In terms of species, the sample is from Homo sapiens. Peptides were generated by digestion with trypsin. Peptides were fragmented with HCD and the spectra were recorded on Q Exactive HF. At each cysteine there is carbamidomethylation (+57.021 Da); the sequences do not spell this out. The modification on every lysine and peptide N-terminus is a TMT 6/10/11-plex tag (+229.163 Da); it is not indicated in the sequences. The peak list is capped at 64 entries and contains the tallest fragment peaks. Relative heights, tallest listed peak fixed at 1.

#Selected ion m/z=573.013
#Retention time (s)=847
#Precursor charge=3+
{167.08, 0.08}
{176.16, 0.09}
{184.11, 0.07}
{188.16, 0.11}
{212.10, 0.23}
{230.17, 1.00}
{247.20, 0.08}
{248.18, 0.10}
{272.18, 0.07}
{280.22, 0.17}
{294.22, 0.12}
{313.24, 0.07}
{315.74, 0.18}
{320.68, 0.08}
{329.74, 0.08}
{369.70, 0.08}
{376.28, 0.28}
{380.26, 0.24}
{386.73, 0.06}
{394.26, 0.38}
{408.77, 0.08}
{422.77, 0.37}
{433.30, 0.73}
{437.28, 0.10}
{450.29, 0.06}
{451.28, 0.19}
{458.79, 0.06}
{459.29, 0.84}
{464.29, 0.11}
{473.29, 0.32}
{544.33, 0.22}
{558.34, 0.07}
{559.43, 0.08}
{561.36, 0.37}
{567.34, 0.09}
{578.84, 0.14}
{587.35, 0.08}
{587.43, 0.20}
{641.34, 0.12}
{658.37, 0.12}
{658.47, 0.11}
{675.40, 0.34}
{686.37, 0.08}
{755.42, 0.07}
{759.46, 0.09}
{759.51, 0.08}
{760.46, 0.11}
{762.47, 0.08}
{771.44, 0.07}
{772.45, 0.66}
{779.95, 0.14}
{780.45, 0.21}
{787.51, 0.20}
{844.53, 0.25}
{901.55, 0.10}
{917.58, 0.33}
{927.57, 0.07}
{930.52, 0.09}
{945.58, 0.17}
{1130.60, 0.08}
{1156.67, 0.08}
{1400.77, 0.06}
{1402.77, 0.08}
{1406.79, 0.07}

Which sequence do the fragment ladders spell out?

Precursor record: m/z 573.013 | charge 3+ | neutral mass 1716.017 Da.

y-ion series, C-terminus onward, starting at 19.018 (water plus a proton):
y1 376.28: +357.26 = K(+229.16)
y2 433.30: +57.02 = G
y3 561.36: +128.06 = Q
y4 675.40: +114.04 = N
y5 772.45: +97.05 = P
y7 930.52: +158.07 = tentatively A + S, or G + T, order unknown
y9 1130.60: +200.08 = tentatively A + E, order unknown
Going from the last y ion to the whole peptide (MH+): 586.42 = K(+229.16) with the terminal +229.16

b ladder as read from the N-terminus, with a proton (1.007) as the base:
b1 587.43: +586.42 = K(+229.16) with the terminal +229.16
b2 658.47: +71.04 = A
b3 787.51: +129.04 = E
b4 844.53: +57.02 = G
b5 945.58: +101.05 = T
b7 1156.67: +211.09 = tentatively N + P, order unknown
From the final b ion to the full peptide (MH+, water subtracted): 542.34 = a gap (residues unknown)

KAEGTPNQGK is the matched peptide, and its calculated mass is 1716.014 Da.

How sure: confident
Labelled peaks: 376.28 y1 | 433.30 y2 | 561.36 y3 | 675.40 y4 | 772.45 y5 | 386.73 y5 2+ | 930.52 y7 | 1130.60 y9 | 587.43 b1 | 294.22 b1 2+ | 658.47 b2 | 329.74 b2 2+ | 787.51 b3 | 394.26 b3 2+ | 844.53 b4 | 422.77 b4 2+ | 945.58 b5 | 473.29 b5 2+ | 1156.67 b7 | 578.84 b7 2+ | 544.33 y3-NH3 | 658.37 y4-NH3 | 755.42 y5-NH3 | 927.57 b5-H2O | 464.29 b5-H2O 2+ | 559.43 a1 | 759.51 a3 | 917.58 a5 | 567.34 parent-NH3 3+ | 184.11 internal PN-CO | 212.10 internal PN | 230.17 cleaved tag